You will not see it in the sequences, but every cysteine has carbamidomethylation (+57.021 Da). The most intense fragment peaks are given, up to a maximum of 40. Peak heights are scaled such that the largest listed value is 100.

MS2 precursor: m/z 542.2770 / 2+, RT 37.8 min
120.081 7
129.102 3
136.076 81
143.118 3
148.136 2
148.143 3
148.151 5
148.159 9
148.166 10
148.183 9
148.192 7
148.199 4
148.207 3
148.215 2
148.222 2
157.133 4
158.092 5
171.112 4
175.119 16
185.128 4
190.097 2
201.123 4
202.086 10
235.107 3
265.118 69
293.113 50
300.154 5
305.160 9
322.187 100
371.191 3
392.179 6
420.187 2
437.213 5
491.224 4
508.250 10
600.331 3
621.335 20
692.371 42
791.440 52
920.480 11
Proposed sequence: YEVALADFR (99%)
Intensity explained: 86% | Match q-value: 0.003 | From protein: Kinesin-like protein KIF1C (KIF1C, O43896) | Residues: 757-765 | Protein's organism: Homo sapiens | Order not shown by the fragments: none
Labelled peaks: 120.081 (Imm-F), 136.076 (Imm-Y), 143.118 (internal-VA-CO), 157.133 (internal-AL-CO), 158.092 (y1-NH3), 171.112 (internal-VA), 175.119 (y1), 185.128 (internal-AL), 265.118 (a2), 293.113 (b2), 300.154 (internal-EVA), 305.160 (y2-NH3), 322.187 (y2), 371.191 (internal-ALAD), 392.179 (b3), 420.187 (y3-NH3), 437.213 (y3), 491.224 (y4-NH3), 508.250 (y4), 621.335 (y5), 692.371 (y6), 791.440 (y7), 920.480 (y8)

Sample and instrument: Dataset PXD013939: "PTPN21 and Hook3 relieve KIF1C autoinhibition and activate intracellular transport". Organism(s): Homo sapiens. Experimental condition: material: purified recombinant KIF1C-GFP with PTPN21 FERM domain; treatment: PTPN21 FERM domain; salt: 150 mM NaCl. The proteins had been digested by trypsin. Measured on Orbitrap Fusion.